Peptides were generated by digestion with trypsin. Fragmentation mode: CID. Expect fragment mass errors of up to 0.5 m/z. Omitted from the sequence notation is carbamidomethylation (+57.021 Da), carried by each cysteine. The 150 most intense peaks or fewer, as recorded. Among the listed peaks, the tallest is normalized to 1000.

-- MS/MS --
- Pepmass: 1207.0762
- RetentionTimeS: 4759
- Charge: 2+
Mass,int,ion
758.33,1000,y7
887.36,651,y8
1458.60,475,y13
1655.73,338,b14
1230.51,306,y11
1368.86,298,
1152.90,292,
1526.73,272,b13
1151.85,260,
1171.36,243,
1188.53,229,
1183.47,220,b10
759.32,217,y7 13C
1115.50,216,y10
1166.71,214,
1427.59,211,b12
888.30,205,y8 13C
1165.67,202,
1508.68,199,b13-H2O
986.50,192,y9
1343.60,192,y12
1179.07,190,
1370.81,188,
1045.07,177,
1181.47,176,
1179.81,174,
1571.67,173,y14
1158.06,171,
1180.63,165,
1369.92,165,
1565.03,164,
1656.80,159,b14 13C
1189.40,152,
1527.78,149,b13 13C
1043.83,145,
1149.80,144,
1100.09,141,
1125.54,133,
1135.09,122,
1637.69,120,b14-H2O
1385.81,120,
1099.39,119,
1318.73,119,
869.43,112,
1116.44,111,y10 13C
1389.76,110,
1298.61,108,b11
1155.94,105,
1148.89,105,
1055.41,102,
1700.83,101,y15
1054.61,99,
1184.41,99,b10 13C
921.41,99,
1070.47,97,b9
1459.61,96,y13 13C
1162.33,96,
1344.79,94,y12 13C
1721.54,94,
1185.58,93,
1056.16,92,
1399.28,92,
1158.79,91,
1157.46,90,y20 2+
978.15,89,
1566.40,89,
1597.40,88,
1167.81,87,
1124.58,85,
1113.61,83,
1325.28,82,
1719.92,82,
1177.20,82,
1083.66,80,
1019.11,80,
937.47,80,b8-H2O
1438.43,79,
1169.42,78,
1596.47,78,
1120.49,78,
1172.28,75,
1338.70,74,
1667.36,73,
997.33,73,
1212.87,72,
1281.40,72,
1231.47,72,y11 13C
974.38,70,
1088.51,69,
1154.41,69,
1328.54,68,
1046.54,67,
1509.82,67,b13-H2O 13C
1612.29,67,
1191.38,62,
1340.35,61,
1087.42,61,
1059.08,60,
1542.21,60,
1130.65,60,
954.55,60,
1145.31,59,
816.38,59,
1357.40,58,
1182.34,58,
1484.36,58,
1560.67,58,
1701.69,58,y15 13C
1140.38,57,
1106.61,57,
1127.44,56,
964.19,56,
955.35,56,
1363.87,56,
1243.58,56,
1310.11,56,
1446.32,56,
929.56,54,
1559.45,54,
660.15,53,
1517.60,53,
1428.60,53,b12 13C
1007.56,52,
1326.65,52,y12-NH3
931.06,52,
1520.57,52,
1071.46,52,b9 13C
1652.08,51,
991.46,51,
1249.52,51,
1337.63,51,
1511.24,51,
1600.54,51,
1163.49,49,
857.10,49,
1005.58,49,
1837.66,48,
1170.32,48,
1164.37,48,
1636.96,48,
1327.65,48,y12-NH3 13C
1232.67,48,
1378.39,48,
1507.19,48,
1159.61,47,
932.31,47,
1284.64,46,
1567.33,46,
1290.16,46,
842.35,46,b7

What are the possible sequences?
VYSSYLELDLDEVEPCLSGPK
Confidence: confident, 99%

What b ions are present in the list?
b7, b9, b10, b11, b12, b13 and b14.

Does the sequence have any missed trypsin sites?
None were missed.

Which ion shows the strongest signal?
m/z: 758.33 | Ion: y7 | Description: the last 7 residues (PCLSGPK), charge 1+

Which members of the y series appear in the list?
y7, y8, y9, y10, y11, y12, y13, y14, y15 and y20.